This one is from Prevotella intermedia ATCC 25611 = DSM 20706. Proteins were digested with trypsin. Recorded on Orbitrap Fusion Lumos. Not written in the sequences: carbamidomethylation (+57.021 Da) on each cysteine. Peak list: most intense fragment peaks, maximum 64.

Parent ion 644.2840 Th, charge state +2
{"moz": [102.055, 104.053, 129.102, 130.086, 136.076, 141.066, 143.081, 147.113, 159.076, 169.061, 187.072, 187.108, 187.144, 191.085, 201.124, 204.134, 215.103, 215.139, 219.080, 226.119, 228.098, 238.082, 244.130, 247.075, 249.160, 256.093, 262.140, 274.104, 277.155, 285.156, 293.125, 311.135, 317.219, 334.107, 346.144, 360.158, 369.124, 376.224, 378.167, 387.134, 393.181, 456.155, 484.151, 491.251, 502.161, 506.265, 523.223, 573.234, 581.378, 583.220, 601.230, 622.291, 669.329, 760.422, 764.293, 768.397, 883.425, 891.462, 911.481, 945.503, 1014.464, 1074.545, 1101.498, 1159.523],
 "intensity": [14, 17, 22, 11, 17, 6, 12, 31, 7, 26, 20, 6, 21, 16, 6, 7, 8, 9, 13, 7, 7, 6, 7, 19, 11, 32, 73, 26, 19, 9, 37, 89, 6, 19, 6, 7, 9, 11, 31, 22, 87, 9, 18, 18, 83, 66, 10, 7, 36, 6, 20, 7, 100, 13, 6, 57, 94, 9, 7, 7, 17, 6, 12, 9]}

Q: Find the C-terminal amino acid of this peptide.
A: Lysine [K].

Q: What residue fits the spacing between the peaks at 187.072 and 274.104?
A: Observed difference: 87.032. Matching residue: serine (S). Residue mass: 87.032.

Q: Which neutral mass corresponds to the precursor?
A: 1286.553 Da, where the mass equals 2 times (m/z − 1.00728).

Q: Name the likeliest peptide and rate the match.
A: EGSMDVYLMDK (near certain, 99%)

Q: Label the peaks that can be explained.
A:
102.06	a1+
104.05	immonium M
129.10	y1-H2O+
130.09	y1-NH3+
136.08	immonium Y
147.11	y1+
159.08	a2+
169.06	b2-H2O+
187.07	b2+
187.11	internal DV-CO
191.09	internal SM-CO
215.10	internal DV
219.08	internal SM
244.13	y2-H2O+
247.08	internal MD
249.16	internal YL-CO
256.09	b3-H2O+
262.14	y2+
274.10	b3+
277.16	internal YL
334.11	internal SMD
346.14	internal MDV
360.16	internal LMD
376.22	internal VYL
378.17	internal DVY
387.13	b4-H2O+
393.18	y3+
491.25	internal DVYL
502.16	b5-H2O+
506.27	y4+
523.22	internal YLMD
601.23	b6-H2O+
669.33	y5+
764.29	b7-H2O+
768.40	y6+
883.43	y7+
1014.46	y8+
1101.50	y9+
Probably mixed in: LGNLMNSEIIGK (2+, m/z 644.85): y2+ 204.13, b3+ 285.16, y3+ 317.22, y7+ 760.42, y8+ 891.46